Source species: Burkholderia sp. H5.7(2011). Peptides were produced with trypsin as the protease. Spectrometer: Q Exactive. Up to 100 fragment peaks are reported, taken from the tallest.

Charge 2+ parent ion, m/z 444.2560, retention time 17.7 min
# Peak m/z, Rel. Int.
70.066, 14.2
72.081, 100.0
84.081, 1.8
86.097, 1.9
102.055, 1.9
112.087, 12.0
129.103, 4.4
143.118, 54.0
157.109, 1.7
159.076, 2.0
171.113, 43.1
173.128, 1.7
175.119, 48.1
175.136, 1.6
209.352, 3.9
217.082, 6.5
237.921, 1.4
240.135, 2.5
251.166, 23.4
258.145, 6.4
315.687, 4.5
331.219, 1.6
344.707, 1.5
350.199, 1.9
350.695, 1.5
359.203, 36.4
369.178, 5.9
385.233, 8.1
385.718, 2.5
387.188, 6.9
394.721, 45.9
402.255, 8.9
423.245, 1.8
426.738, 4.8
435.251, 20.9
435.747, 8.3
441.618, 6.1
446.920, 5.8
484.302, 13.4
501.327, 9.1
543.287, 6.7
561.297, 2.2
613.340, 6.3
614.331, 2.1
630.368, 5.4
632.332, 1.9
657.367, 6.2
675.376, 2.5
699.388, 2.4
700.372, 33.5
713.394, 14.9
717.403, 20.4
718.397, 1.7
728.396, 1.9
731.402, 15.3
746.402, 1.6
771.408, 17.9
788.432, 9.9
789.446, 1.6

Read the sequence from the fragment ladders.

Precursor m/z 444.2560, charge 2+, neutral mass 886.497 Da.

Beginning at water plus a proton (19.018), read the y ions from the C-terminus:
y1 175.119: +156.101 = R
y2 331.219: +156.100 = R
y3 402.255: +71.036 = A
y4 501.327: +99.072 = V
y5 630.368: +129.041 = E
y6 717.403: +87.035 = S
y7 788.432: +71.029 = A
Delta mass, final y ion to intact peptide (MH+): 99.07 = V

The b ladder begins at 1.007 (a proton) and is read from the N-terminus:
b2 171.113: +170.106 = a mass that would fit A + V, or G + L/I
b3 258.145: +87.032 = S
b4 387.188: +129.043 = E
b ion 713.394: +326.206 = a gap that this step does not resolve
Last b ion to MH+ minus water: 156.10 = R

The peptide VASEVARR is the match, with a theoretical mass of 886.498 Da.

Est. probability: 0.99
Peak identities: 72.081 [imm(V)], 102.055 [imm(E)], 112.087 [imm(R-NH3)], 143.118 [a2+], 157.109 [y1-H2O+], 159.076 [internal AS], 171.113 [b2+], 175.119 [y1+], 217.082 [internal SE], 240.135 [b3-H2O+], 251.166 [y4++], 258.145 [b3+], 315.687 [y5++], 331.219 [y2+], 350.199 [y6-H2O++], 359.203 [y6++], 369.178 [b4-H2O+], 385.233 [y3-NH3+], 385.718 [y7-H2O++], 387.188 [b4+], 394.721 [y7++], 402.255 [y3+], 435.251 [p-H2O++], 435.747 [p-NH3++], 484.302 [y4-NH3+], 501.327 [y4+], 613.340 [y5-NH3+], 630.368 [y5+], 699.388 [y6-H2O+], 700.372 [y6-NH3+], 713.394 [b7+], 717.403 [y6+], 771.408 [y7-NH3+], 788.432 [y7+]